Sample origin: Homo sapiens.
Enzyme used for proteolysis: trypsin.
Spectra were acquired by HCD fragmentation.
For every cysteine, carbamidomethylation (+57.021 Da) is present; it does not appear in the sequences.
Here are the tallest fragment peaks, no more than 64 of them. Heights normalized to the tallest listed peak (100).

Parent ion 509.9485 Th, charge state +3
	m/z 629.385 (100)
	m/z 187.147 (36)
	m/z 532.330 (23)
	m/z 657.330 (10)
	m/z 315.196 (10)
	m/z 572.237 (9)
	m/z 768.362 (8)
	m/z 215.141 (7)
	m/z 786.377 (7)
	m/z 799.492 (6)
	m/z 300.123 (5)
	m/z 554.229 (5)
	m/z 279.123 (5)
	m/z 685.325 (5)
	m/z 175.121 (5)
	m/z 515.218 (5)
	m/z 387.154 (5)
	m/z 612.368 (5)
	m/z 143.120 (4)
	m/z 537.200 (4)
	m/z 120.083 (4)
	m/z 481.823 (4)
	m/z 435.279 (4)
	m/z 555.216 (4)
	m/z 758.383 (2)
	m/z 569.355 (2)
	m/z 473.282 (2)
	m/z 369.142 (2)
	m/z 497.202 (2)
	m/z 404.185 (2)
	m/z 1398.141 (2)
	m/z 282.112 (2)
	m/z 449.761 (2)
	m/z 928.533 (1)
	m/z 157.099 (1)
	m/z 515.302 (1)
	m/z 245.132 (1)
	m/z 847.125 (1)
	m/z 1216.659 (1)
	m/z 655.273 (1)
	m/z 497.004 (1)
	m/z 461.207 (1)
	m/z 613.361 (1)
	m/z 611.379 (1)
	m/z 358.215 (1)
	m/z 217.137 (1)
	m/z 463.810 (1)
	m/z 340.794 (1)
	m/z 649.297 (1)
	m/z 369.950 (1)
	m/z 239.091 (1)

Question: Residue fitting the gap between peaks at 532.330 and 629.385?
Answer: Difference 97.055, in line with proline (P) (residue mass 97.053).

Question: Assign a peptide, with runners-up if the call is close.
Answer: TLPSNSQ(deam)GIPPFLR (prob. 85%) / TLPSN(deam)SQGIPPFLR (prob. 15%)
The site of the modification is ambiguous.

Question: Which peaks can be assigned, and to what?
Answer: imm F (120.083), y1 (175.121), a2 (187.147), b2 (215.141), int. PF-CO (217.137), int. PF (245.132), y5 2+ (315.196), int. PFL (358.215), y3 (435.279), int. PSNSQ(deam) (515.218), y4-NH3 (515.302), y4 (532.330), int. PSNSQ(deam)G (572.237), y5 (629.385), b8-H2O (768.362), b8 (786.377), y7 (799.492), y8 (928.533)

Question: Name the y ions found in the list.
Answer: y1, y3, y4, y5, y7 and y8.

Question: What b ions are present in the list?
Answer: b2 and b8.

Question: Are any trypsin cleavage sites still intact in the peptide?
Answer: Missed sites: 0.

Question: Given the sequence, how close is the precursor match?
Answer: Calculation gives m/z 509.9437, hence an error of +9.4 ppm.